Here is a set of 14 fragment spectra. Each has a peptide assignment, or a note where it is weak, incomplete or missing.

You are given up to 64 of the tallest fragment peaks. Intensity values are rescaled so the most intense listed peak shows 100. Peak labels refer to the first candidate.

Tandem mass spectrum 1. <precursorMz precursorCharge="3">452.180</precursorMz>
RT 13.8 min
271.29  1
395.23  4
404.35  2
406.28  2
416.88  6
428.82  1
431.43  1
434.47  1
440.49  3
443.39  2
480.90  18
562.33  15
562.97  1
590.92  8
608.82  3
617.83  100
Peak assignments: 480.90 y9++; 562.33 y10++ +Y; 395.23 b3 +C[Propionamide]GY; 443.39 y8-H2O++; 590.92 y11++ or b11++
Putative peptide: C[Propionamide]GYGC[Carbamidomethyl]SDHASAR
ID confidence: 0.40
Competing matches: -

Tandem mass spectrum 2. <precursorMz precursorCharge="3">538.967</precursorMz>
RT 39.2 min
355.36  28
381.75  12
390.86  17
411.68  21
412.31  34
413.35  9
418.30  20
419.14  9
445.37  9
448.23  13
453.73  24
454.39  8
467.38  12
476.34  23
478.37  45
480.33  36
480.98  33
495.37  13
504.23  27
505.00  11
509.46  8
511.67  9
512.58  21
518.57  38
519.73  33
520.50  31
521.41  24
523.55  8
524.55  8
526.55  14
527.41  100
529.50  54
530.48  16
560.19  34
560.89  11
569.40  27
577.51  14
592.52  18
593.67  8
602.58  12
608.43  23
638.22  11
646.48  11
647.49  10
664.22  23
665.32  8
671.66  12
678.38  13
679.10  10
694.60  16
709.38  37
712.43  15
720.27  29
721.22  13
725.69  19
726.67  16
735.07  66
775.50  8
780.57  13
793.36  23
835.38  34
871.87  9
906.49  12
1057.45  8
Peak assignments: 478.37 y3 +W[Dioxidation]IK; 720.27 y5 +QN; 835.38 y6 +D; 906.49 y7 +A; 453.73 y7++; 504.23 y8++ +T; 602.58 y10++ +PV; 412.31 b4; 509.46 b5 +P; 608.43 b6 +V; 709.38 b7 +T; 355.36 b7++; 780.57 b8 +A; 390.86 b8++; 448.23 b9++ +D; 512.58 b10++ +Q; 569.40 b11++ +N; 735.07 b13++ +W[Dioxidation]I; 678.38 b12++ or y12-H2O++; 413.35 b4 13C; 721.22 y5 13C
Putative peptide: KLGLPVTADQNW[Dioxidation]IK
ID confidence: 0.90
Competing matches: -
Modifications: dioxidation on W12 | Residues the ladder does not order: K1-L4, W12-I13

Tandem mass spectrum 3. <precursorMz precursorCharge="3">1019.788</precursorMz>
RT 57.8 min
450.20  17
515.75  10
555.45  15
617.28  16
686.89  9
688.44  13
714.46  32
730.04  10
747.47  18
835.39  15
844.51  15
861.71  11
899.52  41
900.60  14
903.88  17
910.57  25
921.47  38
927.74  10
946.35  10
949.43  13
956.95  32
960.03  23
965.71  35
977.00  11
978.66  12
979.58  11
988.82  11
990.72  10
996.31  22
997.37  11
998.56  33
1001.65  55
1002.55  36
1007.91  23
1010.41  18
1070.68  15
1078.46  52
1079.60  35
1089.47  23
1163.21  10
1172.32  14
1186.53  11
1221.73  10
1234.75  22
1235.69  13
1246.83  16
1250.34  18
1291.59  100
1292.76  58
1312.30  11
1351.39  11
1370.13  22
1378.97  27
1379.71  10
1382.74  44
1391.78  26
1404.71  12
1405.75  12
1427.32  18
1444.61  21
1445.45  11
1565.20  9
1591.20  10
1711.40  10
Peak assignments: 899.52 y9; 450.20 y9++; 990.72 y19++; 1172.32 y22++ +FDT; 1391.78 y26++; 714.46 b6; 965.71 b17++; 1378.97 b25++; 1382.74 y26-H2O++; 835.39 b14-H2O++; 921.47 b16-H2O++; 956.95 b17-H2O++; 1370.13 b25-H2O++; 844.51 b14++ or b7-NH3; 900.60 y9 13C
Putative peptide: FQPILDFDTDGC[Carbamidomethyl]YN[Deamidated]TAAIDPDGNTNPGK
ID confidence: 0.25
Competing matches: FQPILDFDTDGC[Carbamidomethyl]YNTAAIDPDGNTNPGK isolated at M+1 (confidence 0.15)

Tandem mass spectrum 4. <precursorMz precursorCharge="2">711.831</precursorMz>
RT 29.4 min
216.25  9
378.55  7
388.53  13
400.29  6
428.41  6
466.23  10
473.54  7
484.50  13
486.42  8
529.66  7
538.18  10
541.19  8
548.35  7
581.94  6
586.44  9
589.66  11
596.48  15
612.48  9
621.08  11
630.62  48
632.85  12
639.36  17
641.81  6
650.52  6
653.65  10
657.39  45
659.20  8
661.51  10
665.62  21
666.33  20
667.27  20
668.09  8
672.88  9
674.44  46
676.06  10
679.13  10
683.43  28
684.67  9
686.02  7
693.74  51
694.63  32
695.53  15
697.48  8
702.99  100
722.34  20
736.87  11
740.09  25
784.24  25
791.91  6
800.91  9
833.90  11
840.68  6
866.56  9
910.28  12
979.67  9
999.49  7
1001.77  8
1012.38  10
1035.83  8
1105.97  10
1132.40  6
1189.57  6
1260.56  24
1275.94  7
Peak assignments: 639.36 y7; 740.09 y8 +T; 910.28 y10 +GL; 400.29 b4; 683.43 b7 +LGL; 784.24 b8 +T; 1132.40 b11 +C[Carbamidomethyl]TS; 1189.57 b12 +G; 1260.56 b13 +A; 621.08 y7-H2O; 666.33 b7-NH3; 702.99 parent-H2O++
Putative peptide: TPSNLGLTC[Carbamidomethyl]TSGASG
ID confidence: 0.99
Competing matches: -
Modifications: carbamidomethylation on C9 | Residues the ladder does not order: T1-N4, G6-L7, C9-S11, S14-G15

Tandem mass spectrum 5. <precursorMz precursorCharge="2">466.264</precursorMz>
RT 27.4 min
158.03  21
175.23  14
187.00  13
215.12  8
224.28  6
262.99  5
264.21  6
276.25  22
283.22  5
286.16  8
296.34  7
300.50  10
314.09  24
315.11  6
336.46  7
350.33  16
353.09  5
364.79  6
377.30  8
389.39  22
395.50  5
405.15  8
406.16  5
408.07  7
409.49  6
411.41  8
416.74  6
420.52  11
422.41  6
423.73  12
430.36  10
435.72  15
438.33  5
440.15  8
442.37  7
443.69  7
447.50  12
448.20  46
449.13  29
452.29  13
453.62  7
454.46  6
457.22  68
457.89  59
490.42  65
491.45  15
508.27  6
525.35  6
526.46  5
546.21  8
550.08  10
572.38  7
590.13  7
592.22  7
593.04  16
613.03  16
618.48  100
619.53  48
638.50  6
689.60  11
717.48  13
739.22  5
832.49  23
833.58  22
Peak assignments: 175.23 y1 +R; 276.25 y2 +T; 389.39 y3 +L; 490.42 y4 +T; 618.48 y5 +Q; 717.48 y6 +V; 832.49 y7 +N[Deamidated]; 215.12 b2 +VN[Deamidated]; 442.37 b4 +VQ; 296.34 b3-H2O; 525.35 b5-H2O; 638.50 b6-H2O; 457.22 parent-H2O++; 491.45 y4 13C; 619.53 y5 13C
Putative peptide: VN[Deamidated]VQTLTR
ID confidence: 0.99
Competing matches: -
Modifications: deamidation on N2 | Residues the ladder does not order: none

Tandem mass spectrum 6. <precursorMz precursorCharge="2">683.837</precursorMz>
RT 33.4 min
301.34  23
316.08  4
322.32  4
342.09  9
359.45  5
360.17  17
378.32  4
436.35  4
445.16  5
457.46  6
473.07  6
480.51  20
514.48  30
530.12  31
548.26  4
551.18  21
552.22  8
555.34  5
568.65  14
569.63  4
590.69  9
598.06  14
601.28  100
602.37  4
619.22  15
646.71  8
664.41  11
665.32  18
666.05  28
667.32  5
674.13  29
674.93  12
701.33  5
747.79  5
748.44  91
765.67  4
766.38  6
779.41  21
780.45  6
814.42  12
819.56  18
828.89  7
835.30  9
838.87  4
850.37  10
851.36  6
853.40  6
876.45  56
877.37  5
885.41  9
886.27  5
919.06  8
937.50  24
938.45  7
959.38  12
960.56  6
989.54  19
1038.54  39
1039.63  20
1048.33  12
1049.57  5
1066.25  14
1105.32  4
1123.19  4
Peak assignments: 457.46 y5; 514.48 y6 +G; 601.28 y7 +S; 748.44 y8 +F; 819.56 y9 +A; 876.45 y10 +G; 989.54 y11 +L; 378.32 b3 +Q[Deamidated]TM[Oxidation]; 548.26 b5 +LG; 619.22 b6 +A; 766.38 b7 +F; 853.40 b8 +S; 360.17 b3-H2O; 473.07 b4-H2O; 530.12 b5-H2O; 835.30 b8-H2O; 1048.33 b11-H2O; 301.34 y3 or y7++; 877.37 y10 13C
Putative peptide: Q[Deamidated]TM[Oxidation]LGAFSGGVGPK
ID confidence: 0.99
Competing matches: -
Modifications: deamidation on Q1 and oxidation on M3 | Residues the ladder does not order: Q1-M3, G10-K14

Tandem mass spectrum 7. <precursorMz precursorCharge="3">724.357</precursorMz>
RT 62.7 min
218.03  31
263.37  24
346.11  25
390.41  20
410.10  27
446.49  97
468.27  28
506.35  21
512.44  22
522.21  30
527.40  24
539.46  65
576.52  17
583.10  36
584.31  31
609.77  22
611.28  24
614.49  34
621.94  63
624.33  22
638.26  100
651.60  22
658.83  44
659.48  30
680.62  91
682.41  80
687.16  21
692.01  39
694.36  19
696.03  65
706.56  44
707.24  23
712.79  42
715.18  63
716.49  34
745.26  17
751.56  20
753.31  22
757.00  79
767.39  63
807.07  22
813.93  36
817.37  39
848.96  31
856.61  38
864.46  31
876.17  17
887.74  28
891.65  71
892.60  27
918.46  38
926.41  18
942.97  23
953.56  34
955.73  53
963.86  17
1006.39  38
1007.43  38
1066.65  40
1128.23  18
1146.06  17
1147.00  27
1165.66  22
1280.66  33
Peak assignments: 539.46 y4; 638.26 y5 +V; 891.65 y8 +PGV; 446.49 y8++; 1006.39 y9 +D; 609.77 y11++ +IV; 757.00 y13++ +FF; 659.48 b6; 953.56 b8 +FF; 1066.65 b9 +I; 1165.66 b10 +V; 1280.66 b11 +D; 767.39 b14++ +PGV; 817.37 b15++ +V; 955.73 b17++ +YN; 522.21 y4-NH3; 680.62 b12-H2O++; 892.60 y8 13C
Putative peptide: LDDLN[Deamidated]SFFIVDPGVVYNDK
ID confidence: 0.80
Competing matches: -

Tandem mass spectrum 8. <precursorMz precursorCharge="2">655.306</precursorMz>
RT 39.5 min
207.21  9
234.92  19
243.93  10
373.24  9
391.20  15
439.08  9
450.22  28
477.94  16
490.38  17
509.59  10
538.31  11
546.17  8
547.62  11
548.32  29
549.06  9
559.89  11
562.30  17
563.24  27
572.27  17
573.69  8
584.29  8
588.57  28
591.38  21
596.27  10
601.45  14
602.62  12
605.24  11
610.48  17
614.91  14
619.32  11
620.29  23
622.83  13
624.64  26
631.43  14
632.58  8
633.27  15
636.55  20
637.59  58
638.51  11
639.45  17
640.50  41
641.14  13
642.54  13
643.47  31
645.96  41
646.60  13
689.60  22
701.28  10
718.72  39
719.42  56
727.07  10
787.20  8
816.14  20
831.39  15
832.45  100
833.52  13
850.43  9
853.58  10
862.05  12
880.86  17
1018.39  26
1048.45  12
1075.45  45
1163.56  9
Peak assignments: 391.20 y3 +EDK; 490.38 y4 +V; 605.24 y5 +N[Deamidated]; 719.42 y6 +N; 832.45 y7 +L; 1018.39 y8 +W; 1075.45 y9 +G; 538.31 y9++; 591.38 b5; 1048.45 b9; 1163.56 b10 +D; 373.24 y3-H2O; 207.21 a2; 450.22 a4; 645.96 parent-H2O++; 833.52 y7 13C
Putative peptide: AYGWLNN[Deamidated]VEDK
ID confidence: 0.95
Competing matches: -
Modifications: deamidation on N7 | Protein match: Lysine-specific metallo-endopeptidase domain-containing protein (BN1708_006452, A0A0G4LEY1) | Location: 295-305 | Residues the ladder does not order: A1-Y2

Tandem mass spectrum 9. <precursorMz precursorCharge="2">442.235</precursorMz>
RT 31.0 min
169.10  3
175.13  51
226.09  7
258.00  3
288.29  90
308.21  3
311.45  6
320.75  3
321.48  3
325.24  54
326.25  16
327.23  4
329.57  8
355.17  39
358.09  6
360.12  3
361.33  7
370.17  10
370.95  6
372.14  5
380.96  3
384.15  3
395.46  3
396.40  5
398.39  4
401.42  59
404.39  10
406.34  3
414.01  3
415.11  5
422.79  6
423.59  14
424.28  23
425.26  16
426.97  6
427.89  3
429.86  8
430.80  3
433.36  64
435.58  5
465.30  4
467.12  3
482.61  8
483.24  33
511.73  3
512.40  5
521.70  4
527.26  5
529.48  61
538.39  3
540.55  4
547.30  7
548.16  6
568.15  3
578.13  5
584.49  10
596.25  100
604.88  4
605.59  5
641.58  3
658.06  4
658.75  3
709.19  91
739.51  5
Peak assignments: 175.13 y1 +R; 288.29 y2 +L; 401.42 y3 +L; 529.48 y4 +Q; 169.10 b2 +AN[Ammonia-loss]; 226.09 b3 +G; 355.17 b4 +E; 483.24 b5 +Q; 596.25 b6 +L; 512.40 y4-NH3; 465.30 b5-H2O; 433.36 parent-H2O++
Putative peptide: AN[Ammonia-loss]GEQLLR
ID confidence: 0.70
Competing matches: -

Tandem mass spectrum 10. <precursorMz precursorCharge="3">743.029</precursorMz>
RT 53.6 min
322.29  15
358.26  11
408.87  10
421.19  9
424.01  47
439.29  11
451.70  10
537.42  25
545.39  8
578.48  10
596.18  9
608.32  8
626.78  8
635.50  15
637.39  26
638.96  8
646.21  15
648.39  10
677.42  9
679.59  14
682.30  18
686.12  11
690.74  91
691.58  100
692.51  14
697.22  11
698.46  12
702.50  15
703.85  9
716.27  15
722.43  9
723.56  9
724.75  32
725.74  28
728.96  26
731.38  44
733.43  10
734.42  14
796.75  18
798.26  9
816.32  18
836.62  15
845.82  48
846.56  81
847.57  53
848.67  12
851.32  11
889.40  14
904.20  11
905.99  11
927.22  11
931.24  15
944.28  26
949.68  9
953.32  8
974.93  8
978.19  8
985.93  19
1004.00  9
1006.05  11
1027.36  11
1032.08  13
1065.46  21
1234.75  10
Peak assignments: 322.29 y2 +FR; 637.39 y5 +VSQ[Deamidated]; 1234.75 y11; 691.58 y12++ +F; 1006.05 y19++; 596.18 b7; 846.56 b9 +SY; 690.74 b14++; 845.82 b17++ +PIV; 889.40 b18++ +S; 953.32 b19++ +Q[Deamidated]; 1027.36 b20++ +F; 733.43 y6-NH3; 836.62 b17-H2O++
Putative peptide: TDGGPPASYFTTNAPIVSQ[Deamidated]FR
ID confidence: 0.25
Competing matches: TDGGPPASYFTTN[Deamidated]APIVSQFR (confidence 0.05)
The peaks do not settle the modification site.

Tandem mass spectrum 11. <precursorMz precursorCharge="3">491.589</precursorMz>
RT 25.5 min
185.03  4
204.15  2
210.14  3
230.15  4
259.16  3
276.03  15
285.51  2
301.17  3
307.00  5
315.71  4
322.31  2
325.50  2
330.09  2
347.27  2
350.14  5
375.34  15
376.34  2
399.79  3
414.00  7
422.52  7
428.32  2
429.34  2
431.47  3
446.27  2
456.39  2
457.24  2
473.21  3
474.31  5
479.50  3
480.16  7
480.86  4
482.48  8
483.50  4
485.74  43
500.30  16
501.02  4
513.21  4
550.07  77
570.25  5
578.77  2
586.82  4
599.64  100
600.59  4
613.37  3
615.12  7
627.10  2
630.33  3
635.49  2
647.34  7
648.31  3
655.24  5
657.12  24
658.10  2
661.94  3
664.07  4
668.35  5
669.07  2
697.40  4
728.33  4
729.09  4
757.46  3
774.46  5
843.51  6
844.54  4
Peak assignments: 204.15 y2 +GK; 647.34 y6; 843.51 y8 +PV; 500.30 y9++ +R; 550.07 y10++ +V; 599.64 y11++ +V; 657.12 y12++ +D; 276.03 b2 +C[Carbamidomethyl]D; 375.34 b3 +V; 474.31 b4 +V; 485.74 parent-H2O+++; 376.34 b3 13C; 648.31 y6 13C; 844.54 y8 13C
Putative peptide: C[Carbamidomethyl]DVVRPVSENLGK
ID confidence: 0.99
Competing matches: -
Modifications: carbamidomethylation on C1 | Residues the ladder does not order: P6-V7, S8-L11, G12-K13

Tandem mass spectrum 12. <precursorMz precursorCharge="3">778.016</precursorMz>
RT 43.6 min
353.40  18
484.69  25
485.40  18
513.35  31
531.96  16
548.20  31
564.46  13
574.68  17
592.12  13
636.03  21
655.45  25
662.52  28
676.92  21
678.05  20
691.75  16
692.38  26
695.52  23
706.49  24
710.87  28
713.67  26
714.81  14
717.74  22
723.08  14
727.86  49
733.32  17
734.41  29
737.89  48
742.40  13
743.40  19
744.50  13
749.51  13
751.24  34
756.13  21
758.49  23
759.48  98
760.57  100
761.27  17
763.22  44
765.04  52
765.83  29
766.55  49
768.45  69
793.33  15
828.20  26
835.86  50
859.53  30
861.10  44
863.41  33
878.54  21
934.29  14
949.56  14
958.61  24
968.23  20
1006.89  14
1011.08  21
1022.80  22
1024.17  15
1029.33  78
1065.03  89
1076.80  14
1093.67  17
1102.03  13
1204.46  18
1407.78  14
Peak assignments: 548.20 y5; 662.52 y6 +N; 763.22 y7 +T; 878.54 y8 +D; 949.56 y9 +A; 531.96 y10++ +L; 592.12 b6; 968.23 b9 +NYV; 636.03 b12++ +AAC[Carbamidomethyl]; 692.38 b13++ +L; 727.86 b14++ +A; 835.86 b16++ +DT; 1029.33 b19++ +NSW; 1065.03 b20++ +A; 1093.67 b21++ +G
Putative peptide: TAANSM[Oxidation]NYVAAC[Carbamidomethyl]LADTNSWAGK
ID confidence: 0.90
Competing matches: -
Modifications: oxidation on M6 and carbamidomethylation on C12 | Residues the ladder does not order: T1-M6, N7-V9, A10-C12, S18-W19

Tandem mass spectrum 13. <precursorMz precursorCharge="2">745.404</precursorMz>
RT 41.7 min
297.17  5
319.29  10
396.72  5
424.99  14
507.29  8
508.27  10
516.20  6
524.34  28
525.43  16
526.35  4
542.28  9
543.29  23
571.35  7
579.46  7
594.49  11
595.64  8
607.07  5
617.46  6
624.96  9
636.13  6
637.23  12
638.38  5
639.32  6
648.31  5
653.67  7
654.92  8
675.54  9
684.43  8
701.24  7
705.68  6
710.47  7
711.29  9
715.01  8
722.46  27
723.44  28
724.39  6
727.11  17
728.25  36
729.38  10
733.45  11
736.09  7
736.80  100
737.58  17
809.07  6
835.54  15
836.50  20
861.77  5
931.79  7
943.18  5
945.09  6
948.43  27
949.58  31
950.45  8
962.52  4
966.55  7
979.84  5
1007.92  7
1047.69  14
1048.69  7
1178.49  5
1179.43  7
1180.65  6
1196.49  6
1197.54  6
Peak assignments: 507.29 y4; 594.49 y5 +S; 722.46 y6 +Q; 835.54 y7 +I; 1047.69 y9 +VL; 542.28 b5; 297.17 b3-H2O; 524.34 b5-H2O; 966.55 b9-NH3; 736.80 parent-H2O++; 1048.69 y9 13C
Putative peptide: QN[Deamidated]AQVLIQSNVFK
ID confidence: 0.40
Competing matches: QNAQ[Deamidated]VLIQSNVFK (confidence 0.30); Q[Deamidated]NAQVLIQSNVFK (confidence 0.25)
The peaks do not settle the modification site.

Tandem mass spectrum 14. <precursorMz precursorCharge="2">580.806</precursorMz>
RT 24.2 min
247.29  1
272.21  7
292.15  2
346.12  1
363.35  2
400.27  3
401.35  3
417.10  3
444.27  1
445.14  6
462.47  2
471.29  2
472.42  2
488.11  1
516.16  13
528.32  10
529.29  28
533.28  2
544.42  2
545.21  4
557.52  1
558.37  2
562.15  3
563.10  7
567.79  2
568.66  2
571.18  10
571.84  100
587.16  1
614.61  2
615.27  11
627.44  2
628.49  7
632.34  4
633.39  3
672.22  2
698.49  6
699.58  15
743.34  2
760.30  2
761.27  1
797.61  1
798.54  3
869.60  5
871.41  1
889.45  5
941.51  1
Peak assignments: 272.21 y2 +PR; 401.35 y3 +Q[Deamidated]; 472.42 y4 +A; 529.29 y5 +G; 628.49 y6 +V; 699.58 y7 +A; 798.54 y8 +V; 869.60 y9 +A; 363.35 b3 +QYA; 632.34 b6 +VAV; 889.45 b9 +GAQ[Deamidated]; 516.16 b5-NH3; 615.27 b6-NH3; 743.34 b8-NH3; 571.84 parent-H2O++
Putative peptide: QYAVAVGAQ[Deamidated]PR
ID confidence: 0.95
Competing matches: -
Modifications: deamidation on Q9 | Residues the ladder does not order: Q1-Y2, P10-R11

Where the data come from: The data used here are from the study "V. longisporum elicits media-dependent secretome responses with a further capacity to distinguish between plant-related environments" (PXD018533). The biological material was derived from Verticillium longisporum. Conditions of this sample: strain: Vl43; material: culture supernatant (exoproteome); medium: simulated xylem medium; time: 4 days in test medium after 4 days pre-culture. Cleaved with trypsin. Acquired on LTQ Orbitrap Velos with CID. Fragment tolerance: 0.5 m/z.